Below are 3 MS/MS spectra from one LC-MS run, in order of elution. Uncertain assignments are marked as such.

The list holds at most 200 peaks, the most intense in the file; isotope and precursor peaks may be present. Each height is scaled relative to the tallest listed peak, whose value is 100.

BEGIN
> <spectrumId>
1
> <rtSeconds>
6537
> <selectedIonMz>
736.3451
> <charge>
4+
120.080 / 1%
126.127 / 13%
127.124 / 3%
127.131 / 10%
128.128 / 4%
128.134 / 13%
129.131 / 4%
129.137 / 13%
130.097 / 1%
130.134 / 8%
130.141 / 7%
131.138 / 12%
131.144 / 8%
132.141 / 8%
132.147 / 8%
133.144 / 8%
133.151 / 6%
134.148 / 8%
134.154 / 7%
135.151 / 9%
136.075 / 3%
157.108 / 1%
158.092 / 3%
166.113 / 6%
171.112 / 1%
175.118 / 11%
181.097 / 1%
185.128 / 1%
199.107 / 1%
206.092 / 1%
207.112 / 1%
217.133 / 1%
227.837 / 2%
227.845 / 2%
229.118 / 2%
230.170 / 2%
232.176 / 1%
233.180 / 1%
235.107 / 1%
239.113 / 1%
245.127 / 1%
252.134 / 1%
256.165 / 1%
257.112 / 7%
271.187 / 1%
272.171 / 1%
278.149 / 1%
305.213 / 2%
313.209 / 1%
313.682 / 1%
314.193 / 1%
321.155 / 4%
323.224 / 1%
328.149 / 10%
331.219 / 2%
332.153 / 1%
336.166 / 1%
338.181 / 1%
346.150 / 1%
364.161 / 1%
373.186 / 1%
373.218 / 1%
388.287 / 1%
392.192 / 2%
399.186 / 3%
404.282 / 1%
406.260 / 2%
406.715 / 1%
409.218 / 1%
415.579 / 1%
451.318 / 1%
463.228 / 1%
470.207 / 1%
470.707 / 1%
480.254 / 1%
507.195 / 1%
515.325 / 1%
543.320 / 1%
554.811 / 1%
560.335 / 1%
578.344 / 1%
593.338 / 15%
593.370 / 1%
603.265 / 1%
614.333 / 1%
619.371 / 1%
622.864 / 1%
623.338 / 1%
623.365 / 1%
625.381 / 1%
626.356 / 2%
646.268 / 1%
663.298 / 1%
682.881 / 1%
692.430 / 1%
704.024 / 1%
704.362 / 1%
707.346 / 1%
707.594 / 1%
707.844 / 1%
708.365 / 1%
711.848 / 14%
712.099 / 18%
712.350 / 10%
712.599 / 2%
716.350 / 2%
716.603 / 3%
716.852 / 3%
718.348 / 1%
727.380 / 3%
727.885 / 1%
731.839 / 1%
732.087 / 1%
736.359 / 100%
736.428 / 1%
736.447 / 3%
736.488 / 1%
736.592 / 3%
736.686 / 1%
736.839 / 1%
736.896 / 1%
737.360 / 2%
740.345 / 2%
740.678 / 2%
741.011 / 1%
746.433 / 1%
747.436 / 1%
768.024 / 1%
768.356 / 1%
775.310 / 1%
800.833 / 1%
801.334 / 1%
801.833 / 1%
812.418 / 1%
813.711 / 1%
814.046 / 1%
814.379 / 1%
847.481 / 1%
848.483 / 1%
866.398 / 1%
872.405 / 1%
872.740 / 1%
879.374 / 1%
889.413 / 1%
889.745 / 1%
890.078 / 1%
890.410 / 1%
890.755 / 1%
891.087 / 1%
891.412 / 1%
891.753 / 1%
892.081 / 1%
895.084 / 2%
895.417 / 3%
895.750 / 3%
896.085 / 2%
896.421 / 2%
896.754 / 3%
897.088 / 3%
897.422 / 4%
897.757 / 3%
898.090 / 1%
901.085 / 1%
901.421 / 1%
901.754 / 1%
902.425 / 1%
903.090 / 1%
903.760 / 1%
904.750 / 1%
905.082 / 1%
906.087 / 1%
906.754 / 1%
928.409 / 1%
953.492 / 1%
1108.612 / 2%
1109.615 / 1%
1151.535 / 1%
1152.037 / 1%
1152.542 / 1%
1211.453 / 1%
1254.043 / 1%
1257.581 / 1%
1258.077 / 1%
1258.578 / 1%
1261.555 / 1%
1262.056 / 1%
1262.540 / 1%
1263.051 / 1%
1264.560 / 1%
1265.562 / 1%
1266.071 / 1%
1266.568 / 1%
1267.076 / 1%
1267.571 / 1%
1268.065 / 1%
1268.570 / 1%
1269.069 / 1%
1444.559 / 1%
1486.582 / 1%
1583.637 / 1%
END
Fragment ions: Imm-F at 120.080, reporter at 126.127, reporter at 127.124, reporter at 127.131, reporter at 128.128, reporter at 128.134, reporter at 129.131, reporter at 129.137, reporter at 130.134, reporter at 130.141, reporter at 131.138, reporter at 131.144, reporter at 132.141, reporter at 132.147, reporter at 133.144, reporter at 133.151, reporter at 134.148, reporter at 134.154, reporter at 135.151, y1-H2O at 157.108, y1-NH3 at 158.092, y2++ at 166.113, y1 at 175.118, cleaved tag at 305.213, y2-H2O at 313.209, b3-H3PO4++ at 313.682, y2-NH3 at 314.193, y2 at 331.219, y5++ at 332.153, int(PFQ) at 373.186, b1 at 406.260, b5-H3PO4++ at 406.715, y7++ at 470.207, y7++ iso1 at 470.707, a2 at 515.325, b2 at 543.320, int(GEK(+304.21)) at 619.371, b6-H3PO4++ at 622.864, b6-H3PO4++ iso1 at 623.365, b3-H3PO4 at 626.356, y5-NH3 at 646.268, y5 at 663.298, precursor-H3PO4++++ at 711.848, precursor-H3PO4++++ iso1 at 712.099, precursor-H3PO4++++ iso2 at 712.350, precursor-H3PO4++++ iso3 at 712.599, precursor-H2O++++ at 731.839, precursor-NH3++++ at 732.087, y15+++ at 740.345, y15+++ iso1 at 740.678, y15+++ iso2 at 741.011, y6-NH3 at 775.310, y12++ at 800.833, y12++ iso1 at 801.334, y12++ iso2 at 801.833, b5-H3PO4 at 812.418, b11-H3PO4++ at 953.492, y16-H3PO4++ at 1151.535, y16-H3PO4++ iso1 at 1152.037, y16-H3PO4++ iso2 at 1152.542, y9-NH3 at 1211.453, b16-H3PO4++ at 1257.581, b16-H3PO4++ iso1 at 1258.077, b16-H3PO4++ iso2 at 1258.578, y11-NH3 at 1486.582, y12-NH3 at 1583.637
Top hit: (+304.21)-THT(+79.97)GEK(+304.21)PFQC(+57.02)EFEGC(+57.02)DRR
Confidence: 0.99

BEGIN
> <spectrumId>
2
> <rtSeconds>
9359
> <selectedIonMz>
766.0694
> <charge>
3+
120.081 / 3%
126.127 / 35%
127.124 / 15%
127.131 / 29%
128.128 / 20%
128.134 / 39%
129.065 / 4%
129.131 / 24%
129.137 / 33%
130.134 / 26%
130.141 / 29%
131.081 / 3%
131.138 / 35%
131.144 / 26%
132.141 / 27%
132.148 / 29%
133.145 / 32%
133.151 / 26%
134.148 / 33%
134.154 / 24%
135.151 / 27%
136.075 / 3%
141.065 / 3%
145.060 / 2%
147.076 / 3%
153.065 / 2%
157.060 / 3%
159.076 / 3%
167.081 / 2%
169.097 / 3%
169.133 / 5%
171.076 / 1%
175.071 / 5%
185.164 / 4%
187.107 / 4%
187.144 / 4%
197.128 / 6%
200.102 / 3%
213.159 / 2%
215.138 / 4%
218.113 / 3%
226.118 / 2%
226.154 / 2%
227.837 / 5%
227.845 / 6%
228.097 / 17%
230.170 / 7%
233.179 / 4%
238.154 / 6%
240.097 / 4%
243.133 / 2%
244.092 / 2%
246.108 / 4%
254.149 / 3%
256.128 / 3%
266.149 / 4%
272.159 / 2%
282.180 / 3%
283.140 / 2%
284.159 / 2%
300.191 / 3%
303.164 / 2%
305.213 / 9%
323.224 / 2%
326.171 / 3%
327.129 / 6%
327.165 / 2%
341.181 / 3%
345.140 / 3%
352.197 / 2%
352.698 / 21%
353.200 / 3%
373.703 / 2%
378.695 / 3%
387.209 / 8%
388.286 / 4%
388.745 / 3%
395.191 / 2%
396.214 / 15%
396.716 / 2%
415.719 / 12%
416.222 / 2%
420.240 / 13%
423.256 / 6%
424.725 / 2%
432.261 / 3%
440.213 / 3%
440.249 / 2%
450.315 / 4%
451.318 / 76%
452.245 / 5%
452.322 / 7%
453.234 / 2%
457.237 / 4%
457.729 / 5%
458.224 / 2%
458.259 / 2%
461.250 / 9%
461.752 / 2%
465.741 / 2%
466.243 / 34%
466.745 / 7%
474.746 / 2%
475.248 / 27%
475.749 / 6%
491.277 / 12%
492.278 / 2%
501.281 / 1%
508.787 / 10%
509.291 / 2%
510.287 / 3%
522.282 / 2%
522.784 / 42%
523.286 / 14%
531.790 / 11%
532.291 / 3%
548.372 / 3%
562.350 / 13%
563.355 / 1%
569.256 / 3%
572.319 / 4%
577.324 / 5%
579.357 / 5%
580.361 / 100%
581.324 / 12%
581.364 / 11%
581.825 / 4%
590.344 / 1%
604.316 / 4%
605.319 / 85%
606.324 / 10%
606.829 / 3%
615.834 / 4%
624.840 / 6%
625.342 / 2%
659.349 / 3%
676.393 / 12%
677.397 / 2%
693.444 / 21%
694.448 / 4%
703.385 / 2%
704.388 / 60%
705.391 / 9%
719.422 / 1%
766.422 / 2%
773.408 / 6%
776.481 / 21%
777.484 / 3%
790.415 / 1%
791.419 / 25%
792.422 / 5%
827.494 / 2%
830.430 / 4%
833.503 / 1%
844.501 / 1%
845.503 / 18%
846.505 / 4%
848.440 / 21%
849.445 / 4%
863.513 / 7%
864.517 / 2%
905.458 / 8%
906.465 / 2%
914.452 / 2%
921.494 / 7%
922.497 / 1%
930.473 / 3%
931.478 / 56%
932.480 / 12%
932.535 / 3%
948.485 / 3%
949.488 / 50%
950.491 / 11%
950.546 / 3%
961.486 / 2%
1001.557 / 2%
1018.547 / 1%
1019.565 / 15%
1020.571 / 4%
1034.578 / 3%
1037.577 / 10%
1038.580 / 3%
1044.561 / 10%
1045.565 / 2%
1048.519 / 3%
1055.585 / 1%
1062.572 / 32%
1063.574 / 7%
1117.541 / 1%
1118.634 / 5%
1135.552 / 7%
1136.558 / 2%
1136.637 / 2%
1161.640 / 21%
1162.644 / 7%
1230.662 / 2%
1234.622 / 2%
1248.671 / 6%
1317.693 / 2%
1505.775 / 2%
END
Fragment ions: reporter at 126.127, reporter at 127.124, reporter at 127.131, reporter at 128.128, reporter at 128.134, reporter at 129.131, reporter at 129.137, reporter at 130.134, reporter at 130.141, int(GT-CO) at 131.081, reporter at 131.138, reporter at 131.144, reporter at 132.141, reporter at 132.148, reporter at 133.145, reporter at 133.151, reporter at 134.148, reporter at 134.154, reporter at 135.151, int(GT-H2O) at 141.065, int(SG) at 145.060, int(SS-CO) at 147.076, int(SS-H2O) at 157.060, int(GT) at 159.076, int(VS-H2O) at 169.097, int(SS) at 175.071, int(LV-CO) at 185.164, int(VS) at 187.107, int(TL-CO) at 187.144, int(TL-H2O) at 197.128, int(LV) at 213.159, int(TL) at 215.138, int(SGT-H2O) at 228.097, int(LE) at 243.133, int(SGT) at 246.108, int(GTL-H2O) at 254.149, int(GTL) at 272.159, int(LVS-H2O) at 282.180, int(LVS) at 300.191, cleaved tag at 305.213, y4-H3PO4++ at 388.745, b1 at 420.240, y5-H3PO4++ at 432.261, y1 at 451.318, y1 iso1 at 452.322, b2 at 491.277, b2 iso1 at 492.278, y2-H2O at 562.350, y2-H2O iso1 at 563.355, a3 at 577.324, y2 at 580.361, y2 iso1 at 581.364, b3 at 605.319, b3 iso1 at 606.324, a4 at 676.393, a4 iso1 at 677.397, y3 at 693.444, y3 iso1 at 694.448, b4 at 704.388, b4 iso1 at 705.391, b5-H2O at 773.408, y4-H3PO4 at 776.481, y4-H3PO4 iso1 at 777.484, b5 at 791.419, b5 iso1 at 792.422, b6-H2O at 830.430, b6 at 848.440, b6 iso1 at 849.445, y5-H3PO4 at 863.513, y5-H3PO4 iso1 at 864.517, a7 at 921.494, a7 iso1 at 922.497, y15-NH3++ at 930.473, b7-H2O at 931.478, b7-H2O iso1 at 932.480, b7 at 949.488, b7 iso1 at 950.491, y6-H3PO4 at 950.546, y5 at 961.486, a8 at 1034.578, y7-H3PO4 at 1037.577, y7-H3PO4 iso1 at 1038.580, b8-H2O at 1044.561, b8-H2O iso1 at 1045.565, y6 at 1048.519, b8 at 1062.572, b8 iso1 at 1063.574, y7-H2O at 1117.541, y7 at 1135.552, y7 iso1 at 1136.558, y8-H3PO4 at 1136.637, b9 at 1161.640, b9 iso1 at 1162.644, b10-H2O at 1230.662, y8 at 1234.622, b10 at 1248.671, b11-H2O at 1317.693, y11 at 1505.775
Top hit: (+304.21)-DANVSGTLVSSST(+79.97)LEK(+304.21)
Confidence: 0.95

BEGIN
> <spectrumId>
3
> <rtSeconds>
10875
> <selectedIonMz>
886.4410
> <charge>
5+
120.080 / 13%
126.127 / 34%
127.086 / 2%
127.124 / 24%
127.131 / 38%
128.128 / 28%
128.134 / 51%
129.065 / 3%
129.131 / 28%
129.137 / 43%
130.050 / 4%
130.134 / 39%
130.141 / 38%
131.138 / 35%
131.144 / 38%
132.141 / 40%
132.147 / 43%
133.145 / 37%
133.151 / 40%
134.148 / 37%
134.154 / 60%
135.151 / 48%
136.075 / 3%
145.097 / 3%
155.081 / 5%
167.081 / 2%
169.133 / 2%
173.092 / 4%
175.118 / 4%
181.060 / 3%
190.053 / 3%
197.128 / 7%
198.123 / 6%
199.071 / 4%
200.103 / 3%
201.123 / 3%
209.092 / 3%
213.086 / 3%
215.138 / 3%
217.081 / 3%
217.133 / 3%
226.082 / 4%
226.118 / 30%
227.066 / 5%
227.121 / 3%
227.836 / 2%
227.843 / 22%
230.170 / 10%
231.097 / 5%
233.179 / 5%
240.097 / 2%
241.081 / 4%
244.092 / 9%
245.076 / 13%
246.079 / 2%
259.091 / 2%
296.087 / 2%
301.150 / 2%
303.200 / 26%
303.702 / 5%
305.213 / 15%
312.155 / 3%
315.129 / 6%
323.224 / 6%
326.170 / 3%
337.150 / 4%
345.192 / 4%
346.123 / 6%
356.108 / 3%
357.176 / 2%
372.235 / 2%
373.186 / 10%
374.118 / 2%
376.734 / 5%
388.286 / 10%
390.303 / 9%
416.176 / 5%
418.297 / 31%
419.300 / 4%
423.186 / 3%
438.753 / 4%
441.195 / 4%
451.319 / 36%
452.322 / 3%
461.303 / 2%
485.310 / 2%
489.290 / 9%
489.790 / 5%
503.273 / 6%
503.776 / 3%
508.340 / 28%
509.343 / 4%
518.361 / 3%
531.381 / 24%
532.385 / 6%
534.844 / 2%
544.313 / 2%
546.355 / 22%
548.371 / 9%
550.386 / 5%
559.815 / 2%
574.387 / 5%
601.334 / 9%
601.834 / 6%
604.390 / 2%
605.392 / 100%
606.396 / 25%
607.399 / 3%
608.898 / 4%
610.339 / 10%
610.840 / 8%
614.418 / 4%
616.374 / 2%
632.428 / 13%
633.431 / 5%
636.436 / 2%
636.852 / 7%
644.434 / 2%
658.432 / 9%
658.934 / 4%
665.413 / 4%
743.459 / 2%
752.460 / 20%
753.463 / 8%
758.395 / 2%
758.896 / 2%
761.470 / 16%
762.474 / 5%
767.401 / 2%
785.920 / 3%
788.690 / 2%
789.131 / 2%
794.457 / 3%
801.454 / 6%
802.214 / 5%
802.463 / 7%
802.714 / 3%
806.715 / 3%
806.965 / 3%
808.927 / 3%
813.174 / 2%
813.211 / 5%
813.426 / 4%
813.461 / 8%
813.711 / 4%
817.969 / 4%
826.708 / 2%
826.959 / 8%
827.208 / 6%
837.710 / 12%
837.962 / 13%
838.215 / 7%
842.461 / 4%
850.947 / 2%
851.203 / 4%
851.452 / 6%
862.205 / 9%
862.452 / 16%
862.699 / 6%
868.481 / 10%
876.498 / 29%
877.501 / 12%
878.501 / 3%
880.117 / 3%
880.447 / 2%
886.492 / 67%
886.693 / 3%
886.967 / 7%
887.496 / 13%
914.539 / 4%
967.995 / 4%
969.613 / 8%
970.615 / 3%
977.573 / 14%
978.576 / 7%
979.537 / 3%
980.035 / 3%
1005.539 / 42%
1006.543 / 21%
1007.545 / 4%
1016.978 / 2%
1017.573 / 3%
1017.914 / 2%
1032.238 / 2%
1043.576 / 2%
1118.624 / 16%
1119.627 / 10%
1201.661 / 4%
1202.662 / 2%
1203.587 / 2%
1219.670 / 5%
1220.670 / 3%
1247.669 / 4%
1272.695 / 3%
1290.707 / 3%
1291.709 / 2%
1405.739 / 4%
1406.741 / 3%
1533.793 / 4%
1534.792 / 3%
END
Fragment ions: Imm-F at 120.080, reporter at 126.127, int(PG-CO) at 127.086, reporter at 127.124, reporter at 127.131, reporter at 128.128, reporter at 128.134, reporter at 129.131, reporter at 129.137, reporter at 130.134, reporter at 130.141, reporter at 131.138, reporter at 131.144, reporter at 132.141, reporter at 132.147, reporter at 133.145, reporter at 133.151, reporter at 134.148, reporter at 134.154, reporter at 135.151, int(TA-CO) at 145.097, int(PG) at 155.081, int(TA) at 173.092, int(IT-H2O) at 197.128, int(QP-CO) at 198.123, int(AQ) at 200.103, int(TE-H2O) at 213.086, int(IT) at 215.138, int(ED-CO) at 217.081, int(QP) at 226.118, int(ED-H2O) at 227.066, int(QP) iso1 at 227.121, int(TE) at 231.097, int(QD) at 244.092, int(ED) at 245.076, int(ED) iso1 at 246.079, int(TAQ) at 301.150, y3++ at 303.200, y3++ iso1 at 303.702, cleaved tag at 305.213, int(AQD) at 315.129, int(TED) at 346.123, int(EDE-H2O) at 356.108, int(QDI) at 357.176, int(PQF) at 373.186, int(EDE) at 374.118, y4++ at 376.734, a1 at 390.303, int(TAQD) at 416.176, b1 at 418.297, b1 iso1 at 419.300, y1 at 451.319, y1 iso1 at 452.322, y6++ at 489.290, y6++ iso1 at 489.790, y2 at 508.340, y2 iso1 at 509.343, b2 at 531.381, b2 iso1 at 532.385, y3 at 605.392, y3 iso1 at 606.396, y3 iso2 at 607.399, b3-H2O at 614.418, b3 at 632.428, b3 iso1 at 633.431, b4-H2O at 743.459, y4 at 752.460, y4 iso1 at 753.463, b4 at 761.470, b4 iso1 at 762.474, b5 at 876.498, b5 iso1 at 877.501, b5 iso2 at 878.501, y6 at 977.573, y6 iso1 at 978.576, b6 at 1005.539, b6 iso1 at 1006.543, b6 iso2 at 1007.545, b7 at 1118.624, b7 iso1 at 1119.627, b8-H2O at 1201.661, b8-H2O iso1 at 1202.662, b8 at 1219.670, b8 iso1 at 1220.670, b9-H2O at 1272.695, b9 at 1290.707, b9 iso1 at 1291.709, b11 at 1533.793, b11 iso1 at 1534.792
Top hit: (+304.21)-IITEDELTAQDITEC(+57.02)NSNK(+304.21)ENS(+79.97)EQPQFPGK(+304.21)
Confidence: 0.45
Runners-up: (+304.21)-IITEDELTAQDITEC(+57.02)NS(+79.97)NK(+304.21)ENSEQPQFPGK(+304.21) (prob. 0.30); (+304.21)-IITEDELTAQDIT(+79.97)EC(+57.02)NSNK(+304.21)ENSEQPQFPGK(+304.21) (prob. 0.20)

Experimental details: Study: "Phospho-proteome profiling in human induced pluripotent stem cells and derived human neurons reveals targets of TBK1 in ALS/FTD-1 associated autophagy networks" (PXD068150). The sample under study is from Homo sapiens. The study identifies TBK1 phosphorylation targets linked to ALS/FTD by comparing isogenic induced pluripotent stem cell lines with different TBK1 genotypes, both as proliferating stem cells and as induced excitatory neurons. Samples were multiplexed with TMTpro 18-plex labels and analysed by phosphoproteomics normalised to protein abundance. Protease for the digest: trypsin. Fragment ions were generated by HCD.